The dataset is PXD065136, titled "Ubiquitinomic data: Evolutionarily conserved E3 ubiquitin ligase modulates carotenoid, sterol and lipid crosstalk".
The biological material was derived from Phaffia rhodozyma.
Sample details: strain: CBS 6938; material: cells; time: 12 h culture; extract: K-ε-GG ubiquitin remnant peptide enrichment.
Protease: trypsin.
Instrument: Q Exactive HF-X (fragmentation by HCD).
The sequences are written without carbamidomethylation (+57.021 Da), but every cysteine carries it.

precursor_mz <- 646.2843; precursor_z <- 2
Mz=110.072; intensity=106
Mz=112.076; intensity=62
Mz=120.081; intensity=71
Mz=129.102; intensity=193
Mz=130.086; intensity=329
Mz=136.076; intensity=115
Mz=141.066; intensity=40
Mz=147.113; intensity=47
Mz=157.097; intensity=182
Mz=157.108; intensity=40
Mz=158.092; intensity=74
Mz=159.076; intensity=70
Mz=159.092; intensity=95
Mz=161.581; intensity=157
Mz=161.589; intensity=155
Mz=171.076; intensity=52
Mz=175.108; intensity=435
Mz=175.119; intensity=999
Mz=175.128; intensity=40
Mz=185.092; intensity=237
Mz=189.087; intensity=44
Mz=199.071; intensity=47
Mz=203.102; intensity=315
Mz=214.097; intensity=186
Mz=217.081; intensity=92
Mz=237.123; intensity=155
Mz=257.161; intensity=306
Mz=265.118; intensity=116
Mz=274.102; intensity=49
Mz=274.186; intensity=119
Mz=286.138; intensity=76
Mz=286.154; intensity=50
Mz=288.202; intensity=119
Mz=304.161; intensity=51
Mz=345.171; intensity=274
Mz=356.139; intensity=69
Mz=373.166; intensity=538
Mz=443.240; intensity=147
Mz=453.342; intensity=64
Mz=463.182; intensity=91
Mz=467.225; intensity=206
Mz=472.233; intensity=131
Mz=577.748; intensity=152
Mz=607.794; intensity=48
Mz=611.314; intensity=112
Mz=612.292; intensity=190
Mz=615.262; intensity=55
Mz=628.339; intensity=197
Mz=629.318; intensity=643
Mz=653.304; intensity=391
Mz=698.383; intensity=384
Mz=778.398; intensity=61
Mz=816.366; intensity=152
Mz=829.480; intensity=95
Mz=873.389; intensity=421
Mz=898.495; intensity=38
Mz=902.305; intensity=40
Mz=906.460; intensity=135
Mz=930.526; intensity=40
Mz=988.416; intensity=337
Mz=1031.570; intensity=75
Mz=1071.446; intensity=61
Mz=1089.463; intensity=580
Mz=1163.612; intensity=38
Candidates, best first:
#1 TTTDGYWYER	99%
Molecular formula: C58H78N14O20 | Calculated mass: 1290.5517 Da | Mass error: +1.8 ppm | Matched intensity: 41% | Bond coverage: 7 of 9 | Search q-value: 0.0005 | Protein: Vacuolar protein sorting/targeting protein 10 (A0A0F7SM13) | Species: Phaffia rhodozyma | Order not fixed by the main ion series: T3-D4
Fragment assignments:
Mz=110.072; intensity=106; id=n/a
Mz=112.076; intensity=62; id=n/a
Mz=120.081; intensity=71; id=n/a
Mz=129.102; intensity=193; id=n/a
Mz=130.086; intensity=329; id=n/a
Mz=136.076; intensity=115; id=Y immonium
Mz=141.066; intensity=40; id=n/a
Mz=147.113; intensity=47; id=n/a
Mz=157.097; intensity=182; id=n/a
Mz=157.108; intensity=40; id=y1-H2O
Mz=158.092; intensity=74; id=y1-NH3
Mz=159.076; intensity=70; id=n/a
Mz=159.092; intensity=95; id=W immonium
Mz=161.581; intensity=157; id=n/a
Mz=161.589; intensity=155; id=n/a
Mz=171.076; intensity=52; id=n/a
Mz=175.108; intensity=435; id=a2
Mz=175.119; intensity=999; id=y1
Mz=175.128; intensity=40; id=n/a
Mz=185.092; intensity=237; id=b2-H2O
Mz=189.087; intensity=44; id=int. TD-CO
Mz=199.071; intensity=47; id=int. TD-H2O
Mz=203.102; intensity=315; id=b2
Mz=214.097; intensity=186; id=n/a
Mz=217.081; intensity=92; id=int. TD
Mz=237.123; intensity=155; id=n/a
Mz=257.161; intensity=306; id=n/a
Mz=265.118; intensity=116; id=n/a
Mz=274.102; intensity=49; id=int. TDG
Mz=274.186; intensity=119; id=n/a
Mz=286.138; intensity=76; id=b3-H2O
Mz=286.154; intensity=50; id=y2-H2O
Mz=288.202; intensity=119; id=n/a
Mz=304.161; intensity=51; id=y2
Mz=345.171; intensity=274; id=n/a
Mz=356.139; intensity=69; id=n/a
Mz=373.166; intensity=538; id=n/a
Mz=443.240; intensity=147; id=n/a
Mz=453.342; intensity=64; id=n/a
Mz=463.182; intensity=91; id=n/a
Mz=467.225; intensity=206; id=y3
Mz=472.233; intensity=131; id=n/a
Mz=577.748; intensity=152; id=n/a
Mz=607.794; intensity=48; id=n/a
Mz=611.314; intensity=112; id=n/a
Mz=612.292; intensity=190; id=n/a
Mz=615.262; intensity=55; id=n/a
Mz=628.339; intensity=197; id=n/a
Mz=629.318; intensity=643; id=n/a
Mz=653.304; intensity=391; id=y4
Mz=698.383; intensity=384; id=n/a
Mz=778.398; intensity=61; id=n/a
Mz=816.366; intensity=152; id=y5
Mz=829.480; intensity=95; id=n/a
Mz=873.389; intensity=421; id=y6
Mz=898.495; intensity=38; id=n/a
Mz=902.305; intensity=40; id=n/a
Mz=906.460; intensity=135; id=n/a
Mz=930.526; intensity=40; id=n/a
Mz=988.416; intensity=337; id=n/a
Mz=1031.570; intensity=75; id=n/a
Mz=1071.446; intensity=61; id=y8-H2O
Mz=1089.463; intensity=580; id=y8
Mz=1163.612; intensity=38; id=n/a